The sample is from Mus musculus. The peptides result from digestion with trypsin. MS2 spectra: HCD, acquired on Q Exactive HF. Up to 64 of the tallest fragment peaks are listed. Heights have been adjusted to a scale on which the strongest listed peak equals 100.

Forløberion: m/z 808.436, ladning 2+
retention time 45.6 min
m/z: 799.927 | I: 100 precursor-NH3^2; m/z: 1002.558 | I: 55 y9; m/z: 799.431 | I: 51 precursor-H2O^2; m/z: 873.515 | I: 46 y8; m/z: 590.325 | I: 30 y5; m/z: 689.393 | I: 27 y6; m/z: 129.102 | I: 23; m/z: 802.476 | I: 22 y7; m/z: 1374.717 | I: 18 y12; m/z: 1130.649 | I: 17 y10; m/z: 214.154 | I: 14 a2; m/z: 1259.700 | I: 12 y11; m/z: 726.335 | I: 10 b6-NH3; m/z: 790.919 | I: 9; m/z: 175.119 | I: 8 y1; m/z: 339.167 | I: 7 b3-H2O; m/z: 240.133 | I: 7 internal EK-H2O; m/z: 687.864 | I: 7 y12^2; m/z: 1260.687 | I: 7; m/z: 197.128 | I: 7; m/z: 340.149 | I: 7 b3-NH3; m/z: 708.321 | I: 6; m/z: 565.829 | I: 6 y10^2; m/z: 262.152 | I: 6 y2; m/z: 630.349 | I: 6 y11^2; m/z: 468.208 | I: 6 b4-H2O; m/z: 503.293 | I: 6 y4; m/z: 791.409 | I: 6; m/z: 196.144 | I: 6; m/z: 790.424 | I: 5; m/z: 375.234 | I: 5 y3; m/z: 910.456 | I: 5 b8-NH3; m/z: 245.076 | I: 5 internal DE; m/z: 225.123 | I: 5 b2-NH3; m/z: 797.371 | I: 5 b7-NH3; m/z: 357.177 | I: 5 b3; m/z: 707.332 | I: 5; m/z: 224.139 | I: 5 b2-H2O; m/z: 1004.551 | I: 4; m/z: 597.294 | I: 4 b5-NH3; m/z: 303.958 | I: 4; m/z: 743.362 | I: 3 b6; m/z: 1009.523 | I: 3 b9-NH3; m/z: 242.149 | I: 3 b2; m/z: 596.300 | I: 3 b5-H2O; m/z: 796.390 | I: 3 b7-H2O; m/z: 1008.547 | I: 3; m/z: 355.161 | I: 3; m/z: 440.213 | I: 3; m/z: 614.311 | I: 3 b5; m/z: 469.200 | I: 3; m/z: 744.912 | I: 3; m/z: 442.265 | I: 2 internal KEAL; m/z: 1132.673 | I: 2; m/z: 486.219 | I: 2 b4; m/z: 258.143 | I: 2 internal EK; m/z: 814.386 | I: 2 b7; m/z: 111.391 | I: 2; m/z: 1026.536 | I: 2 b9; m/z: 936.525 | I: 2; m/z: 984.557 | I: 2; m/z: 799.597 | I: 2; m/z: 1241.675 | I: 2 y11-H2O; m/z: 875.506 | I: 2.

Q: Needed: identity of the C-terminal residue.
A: Arginine (R)

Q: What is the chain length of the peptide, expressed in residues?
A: It contains 14 residues.

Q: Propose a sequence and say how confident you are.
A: QLDEKEALVSQLSR (prob. 0.99)

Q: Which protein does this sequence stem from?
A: Myosin-2 (Myh2, G3UW82), residues 1297 to 1310.

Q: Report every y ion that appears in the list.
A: y1, y2, y3, y4, y5, y6, y7, y8, y9, y10, y11 and y12.

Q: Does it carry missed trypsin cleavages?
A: Missed after K5; count 1.

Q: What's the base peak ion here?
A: Peak m/z 799.927 -> precursor-NH3^2: the whole peptide after loss of ammonia.